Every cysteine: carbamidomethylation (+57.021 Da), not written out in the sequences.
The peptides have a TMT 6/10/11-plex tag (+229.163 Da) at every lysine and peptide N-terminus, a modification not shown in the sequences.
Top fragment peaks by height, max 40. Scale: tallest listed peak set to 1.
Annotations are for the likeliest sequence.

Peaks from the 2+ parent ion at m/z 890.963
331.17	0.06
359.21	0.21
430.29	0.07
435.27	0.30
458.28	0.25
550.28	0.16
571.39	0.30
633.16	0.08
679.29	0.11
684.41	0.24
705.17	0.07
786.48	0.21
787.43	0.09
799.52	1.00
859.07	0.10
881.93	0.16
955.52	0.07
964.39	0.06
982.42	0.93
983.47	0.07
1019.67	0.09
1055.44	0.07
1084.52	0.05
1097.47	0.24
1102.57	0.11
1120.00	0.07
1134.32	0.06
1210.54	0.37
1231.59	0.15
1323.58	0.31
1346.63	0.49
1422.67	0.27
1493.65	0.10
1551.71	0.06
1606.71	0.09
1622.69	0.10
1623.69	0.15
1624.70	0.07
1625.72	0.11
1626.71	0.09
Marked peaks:
435.27 → y3 +FIR
550.28 → y4 +D
679.29 → y5 +E
982.42 → y8 +SSE
1097.47 → y9 +D
1210.54 → y10 +L
1323.58 → y11 +I
1422.67 → y12 +V
359.21 → b1 +E
458.28 → b2 +V
571.39 → b3 +I
684.41 → b4 +L
799.52 → b5 +D
1102.57 → b8 +SSE
1231.59 → b9 +E
1346.63 → b10 +D
1493.65 → b11 +F
1606.71 → b12 +I
964.39 → y8-H2O
955.52 → b7-H2O
1084.52 → b8-H2O
331.17 → a1
430.29 → a2
881.93 → precursor-H2O(2+)
983.47 → y8 13C
Sequence: EVILDSSEEDFIR [very high]
Formula: C75[13C]4H126N17[15N]O28
Matched intensity: 81%
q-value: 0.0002
Protein match: 1-phosphatidylinositol 3-phosphate 5-kinase (PIKFYVE, Q9Y2I7)
Protein's organism: Homo sapiens
Residues whose order the peaks leave open: S6-E8

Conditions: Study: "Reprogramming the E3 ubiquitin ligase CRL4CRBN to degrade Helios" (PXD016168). Biological source: Homo sapiens. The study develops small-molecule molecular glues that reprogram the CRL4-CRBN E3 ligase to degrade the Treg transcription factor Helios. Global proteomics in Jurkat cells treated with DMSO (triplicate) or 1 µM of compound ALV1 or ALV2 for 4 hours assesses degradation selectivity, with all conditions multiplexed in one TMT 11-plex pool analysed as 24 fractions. Experimental condition: run type: fraction series; strain: Jurkat; material: cells; health: T-cell acute lymphoblastic leukemia cell line; time: 4 hours; tmt channels: vehicle (DMSO) x3, ALV1 1 µM, ALV2 1 µM; fraction: 4. Proteolysis: trypsin. These are CID spectra acquired on Orbitrap Fusion Lumos. Low-resolution MS/MS; allow 0.5 m/z on fragment masses.